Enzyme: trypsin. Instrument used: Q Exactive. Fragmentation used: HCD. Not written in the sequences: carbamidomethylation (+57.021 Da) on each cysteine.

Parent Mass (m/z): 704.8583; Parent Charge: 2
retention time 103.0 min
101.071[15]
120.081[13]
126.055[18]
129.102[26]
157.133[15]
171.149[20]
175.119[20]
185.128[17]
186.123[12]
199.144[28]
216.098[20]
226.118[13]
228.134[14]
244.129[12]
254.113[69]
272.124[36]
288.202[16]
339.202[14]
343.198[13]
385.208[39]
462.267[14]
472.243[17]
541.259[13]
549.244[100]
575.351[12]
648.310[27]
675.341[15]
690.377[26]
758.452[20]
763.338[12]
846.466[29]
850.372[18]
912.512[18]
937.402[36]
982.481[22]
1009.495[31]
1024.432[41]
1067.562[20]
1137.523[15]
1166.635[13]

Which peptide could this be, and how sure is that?
LASQM(diox)GVDLSTVR (strong)

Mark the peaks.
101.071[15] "immonium Q"
120.081[13] "unassigned"
126.055[18] "unassigned"
129.102[26] "unassigned"
157.133[15] "a2"
171.149[20] "unassigned"
175.119[20] "y1"
185.128[17] "b2"
186.123[12] "unassigned"
199.144[28] "unassigned"
216.098[20] "unassigned"
226.118[13] "unassigned"
228.134[14] "unassigned"
244.129[12] "unassigned"
254.113[69] "unassigned"
272.124[36] "int. GVD"
288.202[16] "unassigned"
339.202[14] "unassigned"
343.198[13] "unassigned"
385.208[39] "int. GVDL"
462.267[14] "y4"
472.243[17] "unassigned"
541.259[13] "unassigned"
549.244[100] "unassigned"
575.351[12] "y5"
648.310[27] "y12^2+"
675.341[15] "unassigned"
690.377[26] "y6"
758.452[20] "unassigned"
763.338[12] "unassigned"
846.466[29] "y8"
850.372[18] "unassigned"
912.512[18] "unassigned"
937.402[36] "unassigned"
982.481[22] "unassigned"
1009.495[31] "y9"
1024.432[41] "unassigned"
1067.562[20] "unassigned"
1137.523[15] "unassigned"
1166.635[13] "unassigned"